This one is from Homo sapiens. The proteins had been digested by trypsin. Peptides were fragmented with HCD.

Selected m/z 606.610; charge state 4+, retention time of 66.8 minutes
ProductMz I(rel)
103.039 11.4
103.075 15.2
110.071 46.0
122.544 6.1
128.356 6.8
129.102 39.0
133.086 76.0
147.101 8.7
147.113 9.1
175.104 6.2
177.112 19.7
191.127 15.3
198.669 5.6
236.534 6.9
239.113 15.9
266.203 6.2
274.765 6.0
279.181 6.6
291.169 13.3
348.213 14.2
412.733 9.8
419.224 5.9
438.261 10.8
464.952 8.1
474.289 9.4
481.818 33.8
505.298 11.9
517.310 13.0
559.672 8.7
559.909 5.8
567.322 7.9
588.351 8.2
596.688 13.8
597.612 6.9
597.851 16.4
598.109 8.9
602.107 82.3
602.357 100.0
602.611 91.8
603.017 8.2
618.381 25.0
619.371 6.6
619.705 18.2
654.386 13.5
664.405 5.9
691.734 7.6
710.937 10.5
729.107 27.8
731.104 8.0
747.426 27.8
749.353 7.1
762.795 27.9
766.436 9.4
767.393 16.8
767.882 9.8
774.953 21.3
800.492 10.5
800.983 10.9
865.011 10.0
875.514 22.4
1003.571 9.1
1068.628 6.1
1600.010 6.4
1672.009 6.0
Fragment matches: 147.113: y1+ | 291.169: y3+ | 505.298: y5+ | 618.381: y6+ | 747.426: y7+ | 875.514: y8+ | 438.261: y8++ | 1003.571: y9+ | 800.492: y14++ | 865.011: y15++ | 619.705: y16+++ | 729.107: y19+++ | 762.795: y20+++ | 239.113: b2+ | 567.322: b5+ | 348.213: b6++ | 412.733: b7++ | 597.851: b10++ | 654.386: b11++ | 710.937: b12++ | 474.289: b12+++ | 774.953: b13++ | 559.672: b14+++ | 129.102: y1-H2O+ | 766.436: b13-NH3++ | 602.107: precursor-H2O++++ | 602.357: precursor-NH3++++ | 110.071: imm(H) | 602.611: precursor-NH3++++ isotope
Top hit: HTLSKKELKELIQKELTIGSK 99%
Modified residues: none | Chemical formula: C108H191N29O33 | Monoisotopic mass: 2422.4159 Da | Bonds covered: 14 of 20 | Protein match: Protein S100-A6 (S100A6, P06703) | Position in protein: 27-47 | Organism: Homo sapiens | Measured neutral mass: 2422.411 Da | Residues the ladder does not order: L3-K5, L8-E10, T17-I18, G19-S20